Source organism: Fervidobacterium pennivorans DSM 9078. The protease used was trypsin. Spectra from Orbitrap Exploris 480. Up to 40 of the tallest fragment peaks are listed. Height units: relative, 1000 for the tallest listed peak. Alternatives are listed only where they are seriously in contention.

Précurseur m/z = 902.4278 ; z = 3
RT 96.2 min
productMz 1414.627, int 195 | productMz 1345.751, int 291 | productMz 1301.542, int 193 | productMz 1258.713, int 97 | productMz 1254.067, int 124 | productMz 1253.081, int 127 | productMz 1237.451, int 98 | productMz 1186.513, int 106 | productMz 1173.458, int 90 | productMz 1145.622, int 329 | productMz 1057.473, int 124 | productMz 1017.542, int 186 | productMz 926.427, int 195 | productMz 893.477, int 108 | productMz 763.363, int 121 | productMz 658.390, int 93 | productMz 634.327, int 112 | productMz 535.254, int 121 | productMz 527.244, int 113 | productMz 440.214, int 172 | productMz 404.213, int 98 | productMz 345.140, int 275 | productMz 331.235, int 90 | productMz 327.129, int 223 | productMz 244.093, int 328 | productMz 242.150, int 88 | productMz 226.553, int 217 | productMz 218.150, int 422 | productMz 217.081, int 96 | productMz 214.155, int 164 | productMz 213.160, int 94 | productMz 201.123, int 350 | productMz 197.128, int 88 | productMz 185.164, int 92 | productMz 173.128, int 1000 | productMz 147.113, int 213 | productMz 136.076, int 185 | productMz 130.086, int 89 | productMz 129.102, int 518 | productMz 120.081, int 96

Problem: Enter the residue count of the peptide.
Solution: Peptide length = 23 residues.

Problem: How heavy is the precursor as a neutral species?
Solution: Mass (neutral) 2704.262 Da, computed as (m/z − 1.00728) × 3.

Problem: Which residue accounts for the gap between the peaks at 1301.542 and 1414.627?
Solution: Difference 113.085, in line with leucine or isoleucine (L/I) (residue mass 113.084).

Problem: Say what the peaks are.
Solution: imm. F 120.08 | y1-H2O 129.10 | y1-NH3 130.09 | imm. Y 136.08 | y1 147.11 | a2 173.13 | internal-VL-CO 185.16 | b2 201.12 | internal-VL 213.16 | internal-TD 217.08 | y2 218.15 | y4 404.21 | y5 535.25 | y6 634.33 | y7 763.36 | y8 926.43 | y9 1057.47 | y10 1186.51 | y21^2 1253.08 | y11 1301.54 | y12 1414.63

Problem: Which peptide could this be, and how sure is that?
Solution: SITDEEFKNKVLDEMYEVMGEAK
Certainty: very high, 99%
Not ruled out: n/a

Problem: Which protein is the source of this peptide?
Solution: Methenyl tetrahydrofolate cyclohydrolase (Ferpe_1443, H9UDC1), residues 170 to 192.

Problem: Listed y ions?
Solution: y1, y2, y4, y5, y6, y7, y8, y9, y10, y11, y12 and y21.